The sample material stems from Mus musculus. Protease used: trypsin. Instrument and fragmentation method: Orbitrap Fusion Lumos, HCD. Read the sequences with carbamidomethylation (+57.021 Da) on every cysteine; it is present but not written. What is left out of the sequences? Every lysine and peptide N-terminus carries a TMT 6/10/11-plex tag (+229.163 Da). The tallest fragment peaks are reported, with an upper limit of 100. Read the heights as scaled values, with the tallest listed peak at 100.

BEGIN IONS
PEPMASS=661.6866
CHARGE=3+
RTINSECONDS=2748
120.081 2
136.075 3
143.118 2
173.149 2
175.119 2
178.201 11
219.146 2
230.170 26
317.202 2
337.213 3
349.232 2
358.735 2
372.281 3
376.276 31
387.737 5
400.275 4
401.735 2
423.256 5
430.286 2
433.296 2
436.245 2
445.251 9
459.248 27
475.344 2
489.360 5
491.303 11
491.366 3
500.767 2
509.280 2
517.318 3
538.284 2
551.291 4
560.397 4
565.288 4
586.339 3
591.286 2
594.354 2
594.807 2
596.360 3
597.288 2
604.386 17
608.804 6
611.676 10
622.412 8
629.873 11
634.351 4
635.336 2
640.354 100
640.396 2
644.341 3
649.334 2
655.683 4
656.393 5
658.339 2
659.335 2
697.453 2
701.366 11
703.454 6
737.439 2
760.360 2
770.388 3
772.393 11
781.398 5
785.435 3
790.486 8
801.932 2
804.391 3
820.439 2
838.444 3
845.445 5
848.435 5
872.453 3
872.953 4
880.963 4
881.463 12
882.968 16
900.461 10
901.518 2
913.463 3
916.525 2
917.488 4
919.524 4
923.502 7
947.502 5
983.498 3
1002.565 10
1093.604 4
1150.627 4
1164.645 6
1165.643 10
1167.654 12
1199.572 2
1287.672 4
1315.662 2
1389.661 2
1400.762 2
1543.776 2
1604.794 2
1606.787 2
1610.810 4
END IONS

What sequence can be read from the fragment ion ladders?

The precursor has m/z 661.6866 and charge 3+, which gives a neutral mass of 1982.038 Da.

We read the y series from the C-terminus, starting from water plus a proton (19.018):
y1 376.276: +357.258 = K(+229.16)
y2 491.303: +115.027 = D
y3 604.386: +113.083 = L/I
y4 703.454: +99.068 = V
y5 790.486: +87.032 = S
y6 919.524: +129.038 = E
The whole peptide (MH+) lies 1063.52 above the last y ion, matching a gap (residues unknown)

b ions, from the N-terminus, starting at a proton (1.007):
b1 317.202: +316.195 = S with the terminal +229.16
b2 430.286: +113.084 = L/I
b3 517.318: +87.032 = S
b 917.488: +400.170 = a gap (residues unknown)

Joining the ladders at b 917.488 and y 919.524: 147.04 = M(+15.99)

Together the steps give SLS[400.170]M(ox)ESVLDK, with each open stretch written as its mass. Any L could be I.

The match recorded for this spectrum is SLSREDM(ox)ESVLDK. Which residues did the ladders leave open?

RED accounts for the 400.170 gap (calc. 400.171).
The whole peptide comes to 1982.040 Da, against 1982.038 measured.

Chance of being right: 0.99
Identified fragments: tag ion (230.170) | b1 (317.202) | b4²⁺ (337.213) | y1 (376.276) | b5²⁺ (401.735) | b2 (430.286) | b6²⁺ (459.248) | y2 (491.303) | b3 (517.318) | b8²⁺ (597.288) | y3 (604.386) | precursor-CH4SO³⁺ (640.354) | precursor-H2O³⁺ (655.683) | b4-NH3 (656.393) | y4 (703.454) | b5-NH3 (785.435) | y5 (790.486) | b12²⁺ (804.391) | b6-NH3 (900.461) | y6-H2O (901.518) | b6 (917.488) | y6 (919.524) | y7-CH4SO (1002.565) | b10-CH4SO (1315.662) | b12-CH4SO (1543.776)